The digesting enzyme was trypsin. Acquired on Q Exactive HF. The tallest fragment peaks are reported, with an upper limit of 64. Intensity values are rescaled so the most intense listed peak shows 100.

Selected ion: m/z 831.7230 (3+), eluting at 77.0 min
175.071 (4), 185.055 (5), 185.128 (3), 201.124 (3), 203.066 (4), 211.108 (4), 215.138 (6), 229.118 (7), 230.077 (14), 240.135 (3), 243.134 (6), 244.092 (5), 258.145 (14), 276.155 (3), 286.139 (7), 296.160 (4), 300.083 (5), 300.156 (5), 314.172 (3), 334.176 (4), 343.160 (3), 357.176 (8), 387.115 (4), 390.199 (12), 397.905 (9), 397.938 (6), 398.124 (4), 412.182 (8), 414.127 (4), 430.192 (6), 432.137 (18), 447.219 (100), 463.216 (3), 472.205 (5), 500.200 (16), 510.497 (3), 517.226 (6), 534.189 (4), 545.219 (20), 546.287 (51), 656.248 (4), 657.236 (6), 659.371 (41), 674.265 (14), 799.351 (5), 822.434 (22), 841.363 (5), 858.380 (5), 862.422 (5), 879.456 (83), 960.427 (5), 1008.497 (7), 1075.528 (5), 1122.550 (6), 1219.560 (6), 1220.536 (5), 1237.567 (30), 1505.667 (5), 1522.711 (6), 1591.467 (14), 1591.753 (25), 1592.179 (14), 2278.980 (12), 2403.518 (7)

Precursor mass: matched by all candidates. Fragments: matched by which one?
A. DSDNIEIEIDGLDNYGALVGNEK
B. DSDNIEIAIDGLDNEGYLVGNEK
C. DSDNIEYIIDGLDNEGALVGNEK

Candidate B.

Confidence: secure
Peak identities: 276.155 = y2; 390.199 = y3; 447.219 = y4; 546.287 = y5; 659.371 = y6; 822.434 = y7; 879.456 = y8; 1008.497 = y9; 1122.550 = y10; 1237.567 = y11; 1522.711 = y14; 203.066 = b2; 432.137 = b4; 545.219 = b5; 674.265 = b6; 858.380 = b8; 258.145 = y2-H2O; 430.192 = y4-NH3; 862.422 = y8-NH3; 1219.560 = y11-H2O; 1220.536 = y11-NH3; 1505.667 = y14-NH3; 185.055 = b2-H2O; 300.083 = b3-H2O; 414.127 = b4-H2O; 656.248 = b6-H2O; 657.236 = b6-NH3; 841.363 = b8-NH3; 175.071 = a2; 517.226 = a5; 185.128 = IA internal; 201.124 = ID-CO internal; 215.138 = IE-CO internal; 229.118 = ID internal; 230.077 = DN internal; 243.134 = IE internal; 244.092 = NE internal; 286.139 = IDG internal; 296.160 = EIA-H2O internal; 300.156 = AID internal; 314.172 = EIA internal; 334.176 = GYL internal; 343.160 = DNI internal; 357.176 = NIE internal; 463.216 = EGYL internal; 472.205 = DNIE internal